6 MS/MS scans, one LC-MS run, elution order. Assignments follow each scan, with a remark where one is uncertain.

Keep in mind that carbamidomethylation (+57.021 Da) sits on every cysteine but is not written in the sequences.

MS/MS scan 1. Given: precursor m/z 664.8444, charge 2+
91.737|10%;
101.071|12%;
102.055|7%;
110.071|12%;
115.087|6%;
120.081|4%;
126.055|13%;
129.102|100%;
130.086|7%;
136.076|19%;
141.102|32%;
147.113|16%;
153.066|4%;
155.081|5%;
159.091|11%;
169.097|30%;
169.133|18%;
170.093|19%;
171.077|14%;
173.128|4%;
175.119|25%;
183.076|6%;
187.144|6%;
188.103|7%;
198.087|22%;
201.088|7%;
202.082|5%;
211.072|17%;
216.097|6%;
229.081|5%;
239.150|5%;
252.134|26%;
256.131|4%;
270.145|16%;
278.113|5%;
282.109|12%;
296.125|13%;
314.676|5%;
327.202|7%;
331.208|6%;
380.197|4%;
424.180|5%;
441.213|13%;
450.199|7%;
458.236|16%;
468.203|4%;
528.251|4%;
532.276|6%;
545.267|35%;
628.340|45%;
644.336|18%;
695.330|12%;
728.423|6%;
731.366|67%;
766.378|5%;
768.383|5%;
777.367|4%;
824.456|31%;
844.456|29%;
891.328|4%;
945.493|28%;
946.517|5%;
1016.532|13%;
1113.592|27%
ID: QSPATLSVSPGER (99%)
Matched intensity: 41%
Peak labels:
101.071	a1
102.055	Imm-E
175.119	y1
188.103	a2
198.087	b2-H2O
216.097	b2
252.134	int. PAT-H2O
256.131	int. SPA
270.145	int. PAT
296.125	b3-NH3
441.213	y4-NH3
458.236	y4
468.203	b5-NH3
545.267	y5
644.336	y6
731.366	y7
844.456	y8
945.493	y9
1016.532	y10
1113.592	y11

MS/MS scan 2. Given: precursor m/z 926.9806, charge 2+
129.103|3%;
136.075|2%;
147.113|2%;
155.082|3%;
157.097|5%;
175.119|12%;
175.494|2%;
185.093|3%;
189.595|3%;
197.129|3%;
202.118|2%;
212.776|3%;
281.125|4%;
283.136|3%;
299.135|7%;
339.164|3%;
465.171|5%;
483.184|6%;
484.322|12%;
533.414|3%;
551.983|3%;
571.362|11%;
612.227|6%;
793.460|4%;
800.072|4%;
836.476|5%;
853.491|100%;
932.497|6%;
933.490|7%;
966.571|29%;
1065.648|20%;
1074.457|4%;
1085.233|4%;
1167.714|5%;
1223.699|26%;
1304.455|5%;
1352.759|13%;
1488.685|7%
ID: SGGPSNEGTVLPGQSPVLR picked at isotope +1 (70%); alternatively SGGPSN[+0.9840]EGTVLPGQSPVLR (20%)
The 1 Da shift has two readings: isotope or deamidation.
Peak labels under the best match:
155.082	int. GP
157.097	int. PS-CO
175.119	y1
185.093	int. PS
197.129	int. PV
281.125	b4-H2O
299.135	b4
483.184	b6-NH3
484.322	y4
571.362	y5
612.227	b7-NH3
836.476	y8-NH3
853.491	y8
966.571	y9
1065.648	y10
1223.699	y12
1352.759	y13

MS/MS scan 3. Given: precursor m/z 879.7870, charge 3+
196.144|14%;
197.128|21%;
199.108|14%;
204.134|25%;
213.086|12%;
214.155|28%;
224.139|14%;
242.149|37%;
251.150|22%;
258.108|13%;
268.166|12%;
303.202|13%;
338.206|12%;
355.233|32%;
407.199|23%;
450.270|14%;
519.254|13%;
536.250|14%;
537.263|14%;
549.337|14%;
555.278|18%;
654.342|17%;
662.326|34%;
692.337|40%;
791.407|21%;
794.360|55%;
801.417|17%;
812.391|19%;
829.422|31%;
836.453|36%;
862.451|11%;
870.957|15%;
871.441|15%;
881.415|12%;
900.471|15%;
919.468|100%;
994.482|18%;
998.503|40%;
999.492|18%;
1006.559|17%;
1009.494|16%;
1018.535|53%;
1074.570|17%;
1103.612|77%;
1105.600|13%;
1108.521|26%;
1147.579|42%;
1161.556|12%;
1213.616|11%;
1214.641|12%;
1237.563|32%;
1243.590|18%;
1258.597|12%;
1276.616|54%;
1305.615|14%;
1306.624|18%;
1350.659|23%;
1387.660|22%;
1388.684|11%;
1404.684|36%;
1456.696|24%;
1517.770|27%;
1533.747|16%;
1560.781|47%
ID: [+42.0106]-HGIGMGKRQLLQEEVGAVGVETMR (90%)
Matched intensity: 35%
Peak labels:
355.233	int. QLL
407.199	b4
536.250	y4
692.337	y6
791.407	y7
801.417	b14-H2O²⁺
862.451	y8
870.957	y16-H2O²⁺
871.441	y16-NH3²⁺
919.468	y9
1018.535	y10
1147.579	y11
1258.597	y12-H2O
1276.616	y12
1387.660	y13-NH3
1404.684	y13
1517.770	y14

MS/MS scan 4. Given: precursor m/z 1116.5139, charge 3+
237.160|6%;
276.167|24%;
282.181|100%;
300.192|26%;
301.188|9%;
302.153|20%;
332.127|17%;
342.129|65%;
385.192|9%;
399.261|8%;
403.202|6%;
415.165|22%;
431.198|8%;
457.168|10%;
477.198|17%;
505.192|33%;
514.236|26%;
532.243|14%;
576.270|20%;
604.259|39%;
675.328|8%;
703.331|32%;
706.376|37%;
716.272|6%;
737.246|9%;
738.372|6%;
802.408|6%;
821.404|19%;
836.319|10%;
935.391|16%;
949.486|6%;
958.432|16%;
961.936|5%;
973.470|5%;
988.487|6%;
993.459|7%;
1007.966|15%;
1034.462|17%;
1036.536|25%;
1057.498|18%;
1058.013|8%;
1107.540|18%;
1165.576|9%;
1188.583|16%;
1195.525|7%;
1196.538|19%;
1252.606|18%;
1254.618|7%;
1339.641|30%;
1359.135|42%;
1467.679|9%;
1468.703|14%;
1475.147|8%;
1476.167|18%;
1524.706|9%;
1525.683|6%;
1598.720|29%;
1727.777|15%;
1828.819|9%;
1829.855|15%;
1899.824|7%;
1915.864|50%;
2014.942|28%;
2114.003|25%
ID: [+42.0106]-TVVCEPEDYVVVSTEMQSSESKDTSLETR (99%)
Matched intensity: 52%
Peak labels:
276.167	y2
342.129	int. PED
505.192	int. PEDY
604.259	int. PEDYV
703.331	int. PEDYVV
706.376	y6
821.404	y7
949.486	y8
958.432	y17²⁺
1007.966	y18²⁺
1036.536	y9
1057.498	y19²⁺
1165.576	y10
1188.583	y21²⁺
1252.606	y11
1339.641	y12
1359.135	y24²⁺
1467.679	y13
1598.720	y14
1727.777	y15
1828.819	y16
1915.864	y17
2014.942	y18
2114.003	y19

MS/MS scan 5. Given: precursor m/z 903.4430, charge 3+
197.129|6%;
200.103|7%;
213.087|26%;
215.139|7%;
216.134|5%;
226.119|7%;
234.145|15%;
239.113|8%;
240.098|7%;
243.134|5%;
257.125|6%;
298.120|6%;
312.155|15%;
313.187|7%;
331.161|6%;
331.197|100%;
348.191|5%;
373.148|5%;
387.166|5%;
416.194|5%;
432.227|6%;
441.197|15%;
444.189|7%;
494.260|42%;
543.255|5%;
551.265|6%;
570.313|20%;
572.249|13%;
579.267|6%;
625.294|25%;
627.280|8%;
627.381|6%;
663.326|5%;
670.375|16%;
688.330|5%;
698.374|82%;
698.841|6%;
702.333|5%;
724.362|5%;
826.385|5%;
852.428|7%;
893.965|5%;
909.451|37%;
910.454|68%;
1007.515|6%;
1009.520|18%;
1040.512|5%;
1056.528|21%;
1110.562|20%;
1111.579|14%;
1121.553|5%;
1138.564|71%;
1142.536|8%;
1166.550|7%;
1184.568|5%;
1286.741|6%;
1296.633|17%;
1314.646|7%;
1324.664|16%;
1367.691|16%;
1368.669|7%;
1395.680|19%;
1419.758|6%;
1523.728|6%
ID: VRQWQPDVEWAQQFGGAVMYPSK picked at isotope +1 (90%)
Matched intensity: 72%
Peak labels:
200.103	int. AQ
213.087	int. PD
216.134	y2-H2O
226.119	int. QP
234.145	y2
257.125	int. QQ
312.155	int. PDV
313.187	y3-H2O
331.197	y3
387.166	int. EWA
441.197	int. PDVE
494.260	y4
570.313	b4
627.280	int. PDVEW
670.375	a5
698.374	b5
724.362	y6
852.428	y8
909.451	y9
910.454	b7
1009.520	b8
1056.528	y10
1110.562	a9
1138.564	b9
1184.568	y11
1367.691	a11
1395.680	b11
1523.728	b12

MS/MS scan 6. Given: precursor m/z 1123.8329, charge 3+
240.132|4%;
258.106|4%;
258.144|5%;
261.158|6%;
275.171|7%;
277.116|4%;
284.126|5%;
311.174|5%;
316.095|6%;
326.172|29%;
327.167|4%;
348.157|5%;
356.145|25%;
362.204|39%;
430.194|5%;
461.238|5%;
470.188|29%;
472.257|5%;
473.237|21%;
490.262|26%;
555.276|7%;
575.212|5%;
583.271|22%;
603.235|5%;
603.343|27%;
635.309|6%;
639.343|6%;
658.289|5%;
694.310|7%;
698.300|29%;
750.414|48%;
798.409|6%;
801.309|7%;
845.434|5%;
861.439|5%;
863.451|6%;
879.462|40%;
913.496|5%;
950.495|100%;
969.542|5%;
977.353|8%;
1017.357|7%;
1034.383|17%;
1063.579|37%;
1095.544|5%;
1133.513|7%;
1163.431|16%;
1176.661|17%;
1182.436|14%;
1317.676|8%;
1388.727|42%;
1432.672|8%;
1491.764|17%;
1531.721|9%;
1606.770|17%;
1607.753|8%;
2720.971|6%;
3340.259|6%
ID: FSDEDNTWEPEENLDCPDLIAEFLQSQK (90%)
Matched intensity: 63%
Peak labels:
258.144	y2-NH3
261.158	int. FL
275.171	y2
326.172	int. PDL
348.157	int. AEF
356.145	int. EPE
362.204	y3
461.238	int. IAEF
470.188	int. PEEN
472.257	y4-H2O
473.237	y4-NH3
490.262	y4
583.271	int. PEENL
603.343	y5
698.300	int. PEENLD
750.414	y6
861.439	y7-H2O
879.462	y7
950.495	y8
1063.579	y9
1176.661	y10

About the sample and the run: The specimen is from Homo sapiens. Conditions of this sample: material: colon mucosa biopsy; clinical group: rheumatoid arthritis, gastrointestinal healthy; method: label-free LC-MS/MS, Q Exactive Plus, positive DDA. Acquired with HCD fragmentation.